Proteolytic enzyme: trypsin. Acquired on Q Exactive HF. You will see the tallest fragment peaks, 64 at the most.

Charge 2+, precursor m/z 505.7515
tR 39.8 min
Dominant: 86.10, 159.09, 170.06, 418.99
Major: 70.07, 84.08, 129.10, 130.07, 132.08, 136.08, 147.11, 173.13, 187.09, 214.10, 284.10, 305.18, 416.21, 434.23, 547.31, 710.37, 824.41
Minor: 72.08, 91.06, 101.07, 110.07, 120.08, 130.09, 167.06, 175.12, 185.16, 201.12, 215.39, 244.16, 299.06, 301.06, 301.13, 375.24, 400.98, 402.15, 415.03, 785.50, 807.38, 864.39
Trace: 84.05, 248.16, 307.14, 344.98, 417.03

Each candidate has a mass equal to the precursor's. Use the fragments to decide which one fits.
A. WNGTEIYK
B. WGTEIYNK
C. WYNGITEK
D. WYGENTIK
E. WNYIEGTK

It's E: WNYIEGTK.

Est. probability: 99%
Interpreted peaks: 84.05: immonium E-H2O | 84.08: immonium K-NH3 | 86.10: immonium L/I | 129.10: y1-H2O | 130.09: y1-NH3 | 136.08: immonium Y | 147.11: y1 | 159.09: immonium W | 248.16: y2 | 284.10: b2-NH3 | 301.13: b2 | 305.18: y3 | 416.21: y4-H2O | 434.23: y4 | 547.31: y5 | 710.37: y6 | 807.38: y7-NH3 | 824.41: y7 | 864.39: b7